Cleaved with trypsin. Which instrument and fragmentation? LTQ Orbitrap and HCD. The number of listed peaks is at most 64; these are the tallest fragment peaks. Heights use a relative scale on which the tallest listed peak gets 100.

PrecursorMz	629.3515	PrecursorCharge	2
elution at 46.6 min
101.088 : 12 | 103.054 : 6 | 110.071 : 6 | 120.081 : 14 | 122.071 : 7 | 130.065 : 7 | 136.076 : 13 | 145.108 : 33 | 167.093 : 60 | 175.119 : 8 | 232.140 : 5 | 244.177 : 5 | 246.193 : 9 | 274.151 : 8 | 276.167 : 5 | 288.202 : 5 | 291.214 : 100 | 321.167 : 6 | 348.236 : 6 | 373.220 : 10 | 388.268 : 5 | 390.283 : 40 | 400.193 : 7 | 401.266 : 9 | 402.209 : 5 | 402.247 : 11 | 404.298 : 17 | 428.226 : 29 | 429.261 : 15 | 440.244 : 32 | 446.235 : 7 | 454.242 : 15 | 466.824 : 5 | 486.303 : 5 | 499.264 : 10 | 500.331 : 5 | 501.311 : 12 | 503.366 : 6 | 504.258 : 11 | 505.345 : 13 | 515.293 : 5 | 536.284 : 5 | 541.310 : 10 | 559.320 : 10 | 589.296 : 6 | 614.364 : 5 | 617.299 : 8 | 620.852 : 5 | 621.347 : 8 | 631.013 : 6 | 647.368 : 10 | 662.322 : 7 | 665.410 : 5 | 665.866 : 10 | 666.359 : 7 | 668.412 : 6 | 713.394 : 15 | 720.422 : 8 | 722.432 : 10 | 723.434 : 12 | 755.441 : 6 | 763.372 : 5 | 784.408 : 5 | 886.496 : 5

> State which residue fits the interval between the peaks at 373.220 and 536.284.
The peaks are 163.064 apart, matching tyrosine (Y) with residue mass 163.063.

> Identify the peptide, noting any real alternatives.
(itraq4)-VEYGFQVK(itraq4) - 99%

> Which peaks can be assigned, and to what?
120.081 imm(F) | 136.076 imm(Y) | 145.108 intact tag | 244.177 b1 | 291.214 y1 | 373.220 b2 | 390.283 y2 | 500.331 y3-H2O | 501.311 y3-NH3 | 536.284 b3 | 665.410 y4 | 722.432 y5

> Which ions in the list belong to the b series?
b1, b2 and b3.

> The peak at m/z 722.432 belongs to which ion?
The m/z 722.432 peak is y5, meaning the last 5 residues (GFQVK), charge 1+.

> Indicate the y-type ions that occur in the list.
y1, y2, y4 and y5.

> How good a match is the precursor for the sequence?
Calculated m/z 629.3577 implies an error of -9.9 ppm.